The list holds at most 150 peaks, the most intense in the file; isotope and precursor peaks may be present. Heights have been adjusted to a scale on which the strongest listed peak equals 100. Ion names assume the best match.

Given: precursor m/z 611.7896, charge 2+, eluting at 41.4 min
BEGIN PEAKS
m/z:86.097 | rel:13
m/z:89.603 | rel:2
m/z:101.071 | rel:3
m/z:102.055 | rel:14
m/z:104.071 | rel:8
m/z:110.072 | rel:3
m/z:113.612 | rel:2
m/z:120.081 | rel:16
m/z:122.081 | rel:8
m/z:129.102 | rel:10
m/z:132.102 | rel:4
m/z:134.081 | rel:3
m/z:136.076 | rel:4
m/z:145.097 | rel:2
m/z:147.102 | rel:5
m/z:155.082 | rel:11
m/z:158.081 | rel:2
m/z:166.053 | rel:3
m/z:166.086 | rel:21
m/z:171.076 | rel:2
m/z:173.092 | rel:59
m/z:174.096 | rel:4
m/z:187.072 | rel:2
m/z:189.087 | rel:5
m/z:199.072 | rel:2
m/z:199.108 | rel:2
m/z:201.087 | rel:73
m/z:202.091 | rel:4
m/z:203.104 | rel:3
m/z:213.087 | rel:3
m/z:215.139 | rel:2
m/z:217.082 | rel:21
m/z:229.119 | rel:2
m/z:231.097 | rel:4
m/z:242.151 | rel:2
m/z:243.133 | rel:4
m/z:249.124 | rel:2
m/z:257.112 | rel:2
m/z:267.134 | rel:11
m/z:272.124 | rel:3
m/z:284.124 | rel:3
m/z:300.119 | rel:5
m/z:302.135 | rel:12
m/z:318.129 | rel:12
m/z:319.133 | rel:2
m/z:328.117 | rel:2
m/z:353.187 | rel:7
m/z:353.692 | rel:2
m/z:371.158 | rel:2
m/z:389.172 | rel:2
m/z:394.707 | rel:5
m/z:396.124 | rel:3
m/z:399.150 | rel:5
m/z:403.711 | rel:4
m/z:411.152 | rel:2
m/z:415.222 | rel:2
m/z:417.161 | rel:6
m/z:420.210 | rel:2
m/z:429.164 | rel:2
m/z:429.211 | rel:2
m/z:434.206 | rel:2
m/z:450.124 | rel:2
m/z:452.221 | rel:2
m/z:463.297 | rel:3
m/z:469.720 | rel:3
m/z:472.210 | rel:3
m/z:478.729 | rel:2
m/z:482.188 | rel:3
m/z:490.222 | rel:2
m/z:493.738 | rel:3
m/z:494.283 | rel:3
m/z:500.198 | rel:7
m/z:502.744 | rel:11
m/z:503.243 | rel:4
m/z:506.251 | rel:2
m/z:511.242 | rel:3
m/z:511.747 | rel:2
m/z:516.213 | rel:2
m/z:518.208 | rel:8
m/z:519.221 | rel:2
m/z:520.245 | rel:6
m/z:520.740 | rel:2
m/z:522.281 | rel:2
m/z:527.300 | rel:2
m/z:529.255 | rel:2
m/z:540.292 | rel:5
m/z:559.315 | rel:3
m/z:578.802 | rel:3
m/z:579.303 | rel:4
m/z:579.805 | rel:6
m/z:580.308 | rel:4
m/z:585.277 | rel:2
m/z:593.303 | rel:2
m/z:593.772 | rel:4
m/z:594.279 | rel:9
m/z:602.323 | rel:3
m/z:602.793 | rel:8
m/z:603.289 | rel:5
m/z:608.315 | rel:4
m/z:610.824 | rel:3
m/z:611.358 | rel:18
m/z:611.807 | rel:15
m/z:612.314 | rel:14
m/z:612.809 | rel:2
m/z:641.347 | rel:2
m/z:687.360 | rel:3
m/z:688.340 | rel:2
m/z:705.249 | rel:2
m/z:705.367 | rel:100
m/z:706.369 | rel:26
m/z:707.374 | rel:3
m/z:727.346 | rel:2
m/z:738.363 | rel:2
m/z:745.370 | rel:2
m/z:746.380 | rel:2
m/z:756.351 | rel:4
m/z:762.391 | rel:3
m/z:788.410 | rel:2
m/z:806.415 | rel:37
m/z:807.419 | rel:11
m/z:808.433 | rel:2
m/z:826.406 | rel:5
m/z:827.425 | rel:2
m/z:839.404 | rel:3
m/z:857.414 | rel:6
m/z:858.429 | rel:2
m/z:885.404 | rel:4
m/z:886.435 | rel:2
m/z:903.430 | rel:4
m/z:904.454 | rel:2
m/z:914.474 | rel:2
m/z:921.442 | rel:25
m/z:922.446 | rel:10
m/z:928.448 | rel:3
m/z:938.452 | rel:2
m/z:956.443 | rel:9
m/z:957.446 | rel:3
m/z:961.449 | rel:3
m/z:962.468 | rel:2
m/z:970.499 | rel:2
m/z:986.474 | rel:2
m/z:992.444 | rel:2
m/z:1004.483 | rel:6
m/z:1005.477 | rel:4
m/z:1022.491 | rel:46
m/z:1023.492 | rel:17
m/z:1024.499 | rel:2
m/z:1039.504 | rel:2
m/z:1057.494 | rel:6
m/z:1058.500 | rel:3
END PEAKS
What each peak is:
166.086 → y1 +F
267.134 → y2 +T
608.315 → y5 +NRA
705.367 → y6 +P
353.187 → y6^2
806.415 → y7 +T
403.711 → y7^2
921.442 → y8 +D
1022.491 → y9 +T
201.087 → b2 +AE
302.135 → b3 +T
417.161 → b4 +D
518.208 → b5 +T
885.404 → b8 +PNR
956.443 → b9 +A
478.729 → b9^2
1057.494 → b10 +T
249.124 → y2-18
687.360 → y6-18
688.340 → y6-17
788.410 → y7-18
394.707 → y7-18^2
903.430 → y8-18
452.221 → y8-18^2
1004.483 → y9-18
502.744 → y9-18^2
284.124 → b3-18
399.150 → b4-18
500.198 → b5-18
434.206 → b8-18^2
469.720 → b9-18^2
520.245 → b10-18^2
520.740 → b10-17^2
173.092 → a2
857.414 → a8
928.448 → a9
189.087 → internal TD-28
199.072 → internal TD-18
199.108 → internal TP
203.104 → internal ET-28
213.087 → internal ET-18
217.082 → internal TD
231.097 → internal ET
300.119 → internal TDT-18
318.129 → internal TDT
540.292 → internal PNRAT
102.055 → imm. E
120.081 → imm. F
174.096 → a2 13C
202.091 → b2 13C
319.133 → internal TDT 13C
353.692 → y6^2 13C
503.243 → y9-18^2 13C
706.369 → y6 13C
707.374 → y6 13C2
807.419 → y7 13C
922.446 → y8 13C
957.446 → b9 13C
1005.477 → y9-18 13C
1023.492 → y9 13C
1024.499 → y9 13C2
1058.500 → b10 13C
Rank 1: AETDTPNRATF
Confidence: high
Elemental formula: C51H79N15O20 | Precursor mass error: +1.7 ppm | Matched intensity: 69% | Source protein: 3-hydroxy-3-methylglutaryl-coenzyme A reductase (HMGCR, P04035) | Precursor neutral mass: 1221.565 Da | Order not fixed by the main ion series: A1-E2, N7-R8

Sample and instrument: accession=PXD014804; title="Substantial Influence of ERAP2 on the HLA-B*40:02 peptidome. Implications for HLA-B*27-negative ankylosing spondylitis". The sample under study is from Homo sapiens. Sample conditions: strain: HMy2.C1R transfected with HLA-B*40:02; material: B lymphoblastoid cells; extract: HLA class I-bound peptides (W6/32 immunoaffinity, acid elution). Digestion enzyme: none used. Tandem mass spectra were obtained on Q Exactive by means of HCD fragmentation.